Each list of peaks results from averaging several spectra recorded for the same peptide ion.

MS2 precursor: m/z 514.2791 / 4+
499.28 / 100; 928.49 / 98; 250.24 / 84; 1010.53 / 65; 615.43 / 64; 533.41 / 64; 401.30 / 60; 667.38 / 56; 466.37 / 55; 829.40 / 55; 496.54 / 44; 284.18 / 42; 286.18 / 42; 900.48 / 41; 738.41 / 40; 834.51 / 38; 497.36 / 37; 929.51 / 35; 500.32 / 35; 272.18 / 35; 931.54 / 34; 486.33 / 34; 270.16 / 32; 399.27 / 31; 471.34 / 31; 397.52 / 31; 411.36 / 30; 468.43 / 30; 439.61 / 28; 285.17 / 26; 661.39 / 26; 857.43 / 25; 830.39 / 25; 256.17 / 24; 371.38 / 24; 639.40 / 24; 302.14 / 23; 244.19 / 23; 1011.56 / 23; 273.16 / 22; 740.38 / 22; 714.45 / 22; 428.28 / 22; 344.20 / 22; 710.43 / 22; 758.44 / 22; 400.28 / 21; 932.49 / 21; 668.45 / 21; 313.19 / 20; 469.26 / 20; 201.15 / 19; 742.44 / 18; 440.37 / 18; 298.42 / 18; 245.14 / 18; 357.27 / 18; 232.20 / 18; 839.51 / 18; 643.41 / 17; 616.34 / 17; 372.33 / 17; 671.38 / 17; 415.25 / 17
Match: RAEAAPAATGGGIPGML(+6.02)PWPK [0.99]
Molecular formula: C86[13C]6H146N26O25S | Calculated monoisotopic mass: 2053.0874 Da | Cleavages seen: 10 of 20 | Protein match: Dihydrolipoyllysine-residue acetyltransferase component of pyruvate dehydrogenase complex (aceF, P06959) | Protein's organism: Escherichia coli | Residues the ladder does not order: R1-E3, P6-A7, G15-W19, P20-K21
Assigned peaks: 499.28 b5; 250.24 b5^2+; 1010.53 b12; 667.38 b7; 466.37 y8^2+; 738.41 b8; 834.51 y7; 500.32 b5 M+1; 931.54 y8; 468.43 b11-H2O^2+; 639.40 b15^2+ or a7; 244.19 y2; 1011.56 b12 M+1; 428.28 b4; 710.43 a8; 932.49 y8 M+1; 668.45 b7 M+1; 357.27 b3; 839.51 b9

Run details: Biological source: Escherichia coli. Fragmentation: HCD. Fragment masses are of low resolution, good to about 0.5 m/z.